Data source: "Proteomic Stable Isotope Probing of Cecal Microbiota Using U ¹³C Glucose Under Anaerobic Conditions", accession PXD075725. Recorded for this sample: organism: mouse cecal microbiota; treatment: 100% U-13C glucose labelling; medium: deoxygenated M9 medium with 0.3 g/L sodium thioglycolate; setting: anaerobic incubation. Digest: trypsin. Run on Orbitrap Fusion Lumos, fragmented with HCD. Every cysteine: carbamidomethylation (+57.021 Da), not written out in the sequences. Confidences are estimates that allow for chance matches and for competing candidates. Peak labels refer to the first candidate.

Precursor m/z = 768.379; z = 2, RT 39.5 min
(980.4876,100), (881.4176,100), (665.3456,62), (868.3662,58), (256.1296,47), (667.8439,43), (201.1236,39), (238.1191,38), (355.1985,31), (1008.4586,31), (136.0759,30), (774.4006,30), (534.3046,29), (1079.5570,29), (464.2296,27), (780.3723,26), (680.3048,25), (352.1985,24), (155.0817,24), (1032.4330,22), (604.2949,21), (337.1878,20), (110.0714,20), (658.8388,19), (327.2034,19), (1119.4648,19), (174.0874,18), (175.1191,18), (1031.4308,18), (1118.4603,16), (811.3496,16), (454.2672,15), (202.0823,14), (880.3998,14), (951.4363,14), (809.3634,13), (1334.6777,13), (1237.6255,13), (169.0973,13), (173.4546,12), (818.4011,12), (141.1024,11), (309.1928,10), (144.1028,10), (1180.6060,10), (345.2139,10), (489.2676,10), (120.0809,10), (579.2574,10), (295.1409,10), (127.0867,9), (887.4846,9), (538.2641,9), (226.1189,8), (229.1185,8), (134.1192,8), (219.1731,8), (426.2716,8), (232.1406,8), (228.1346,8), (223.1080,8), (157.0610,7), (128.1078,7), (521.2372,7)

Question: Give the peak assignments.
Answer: 980.4876 is y8+, 881.4176 is y7+, 665.3456 is y5+, 256.1296 is internal-PGT, 667.8439 is y12++, 238.1191 is internal-PGT-H2O, 355.1985 is internal-PGTV, 136.0759 is Y immonium, 534.3046 is y4+, 1079.5570 is y9+, 780.3723 is y6+, 658.8388 is y12-H2O++, 174.0874 is a2+, 175.1191 is y1+, 454.2672 is internal-PGTVV, 202.0823 is b2+, 1334.6777 is y12+, 1237.6255 is y11+, 1180.6060 is y10+, 538.2641 is b6-H2O+

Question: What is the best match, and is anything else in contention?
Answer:
1) NSPGTVVTDMPVYR (secure, 99%)